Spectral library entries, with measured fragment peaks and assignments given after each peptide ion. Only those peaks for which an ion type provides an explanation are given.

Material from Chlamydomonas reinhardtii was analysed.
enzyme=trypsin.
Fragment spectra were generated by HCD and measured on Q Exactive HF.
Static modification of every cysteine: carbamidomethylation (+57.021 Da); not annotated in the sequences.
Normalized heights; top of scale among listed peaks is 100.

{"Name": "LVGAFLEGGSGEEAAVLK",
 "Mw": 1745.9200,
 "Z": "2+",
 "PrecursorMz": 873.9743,
 "MZ": [129.102,130.087,147.113,185.165,213.160,228.135,242.150,260.197,270.181,276.134,300.156,313.225,341.219,371.195,389.220,430.304,488.285,501.342,1017.524,1146.567],
 "ab": [98,30,63,100,62,32,30,38,99,86,21,26,26,14,32,20,14,25,31,37],
 "ann": ["y1-H2O","y1-NH3","y1","a2","b2","int VGA","int AAV","y2","b3","int GAF","int LEG","a4","b4","int EAAV","int GAFL","y4","b5","y5","y11","y12"]}
Estimated confidence: 99%

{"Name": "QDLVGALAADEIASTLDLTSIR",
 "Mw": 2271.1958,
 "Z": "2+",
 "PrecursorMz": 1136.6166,
 "MZ": [158.093,173.128,175.119,183.113,187.144,197.128,201.123,213.160,215.140,226.082,228.134,229.119,242.150,244.092,271.177,288.203,339.167,340.153,357.177,456.244,496.245,589.367,680.367,1076.588,1318.727,1433.753,1504.792,1575.836,1688.922,1816.930],
 "ab": [16,17,100,16,23,31,45,19,27,20,26,24,29,67,16,19,21,16,62,14,20,41,14,23,25,21,28,44,22,32],
 "ann": ["y1-NH3","int SI-CO","y1","int SI-H2O","int TL-CO","int TL-H2O","int SI","int LV","int TL","b2-H2O","int VGA","int DL","int GAL","b2","y2-NH3","y2","b3-H2O","b3-NH3","b3","b4","b5-NH3","y5","b7-NH3","y10","y12","y13","y14","y15","y16","y18"]}
Estimated confidence: 99%

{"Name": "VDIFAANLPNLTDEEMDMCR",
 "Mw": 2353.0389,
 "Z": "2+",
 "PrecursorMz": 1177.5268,
 "MZ": [175.119,186.087,191.118,200.138,201.123,212.104,215.103,215.138,219.113,228.133,229.118,233.165,257.124,261.160,290.150,299.172,318.123,325.187,328.188,332.198,335.149,376.188,404.190,447.225,449.167,466.191,581.215,712.260,841.305,844.461,970.341,1085.368,1186.413,1493.583,1510.596,1623.665,1737.722,1808.737],
 "ab": [36,9,19,8,22,24,21,8,28,12,14,18,11,14,13,11,9,17,24,9,10,19,7,14,7,73,11,24,11,12,41,8,15,10,100,17,15,8],
 "ann": ["y1","int AN","int FA-CO","int NL-CO","int DI-CO","int PN","b2","int LT","int FA","int NL","int DI","int IF-CO","int AAN","int IF","int FAA","int ANL","y2-NH3","int NLP","b3","int IFA","y2","int DIF","int FAAN","int DIFA","y3-NH3","y3","y4","y5","y6","b8","y7","y8","y9","y12-NH3","y12","y13","y14","y15"]}
Estimated confidence: 99%

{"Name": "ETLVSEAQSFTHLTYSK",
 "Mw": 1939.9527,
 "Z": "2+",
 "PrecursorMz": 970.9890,
 "MZ": [136.076,147.113,169.097,185.165,187.108,187.144,200.103,203.103,213.087,213.160,215.139,216.134,217.082,231.097,234.145,251.151,288.118,326.171,344.181,352.197,473.217,498.257,611.338,748.395,849.447,1083.552,1282.646,1283.648,1498.724],
 "ab": [16,18,12,14,10,15,10,13,100,14,16,7,10,40,31,12,10,85,36,14,11,16,11,13,18,17,9,11,21],
 "ann": ["imm Y","y1","int VS-H2O","int LV-CO","int VS","int TL-CO","int AQ","a2","b2-H2O","int LV","int TL","y2-H2O","int SE","b2","y2","int HL","int SEA","b3-H2O","b3","int THL","int SFTH","y4","y5","y6","y7","y9","y11","y11 M+1","y13"]}
Estimated confidence: 99%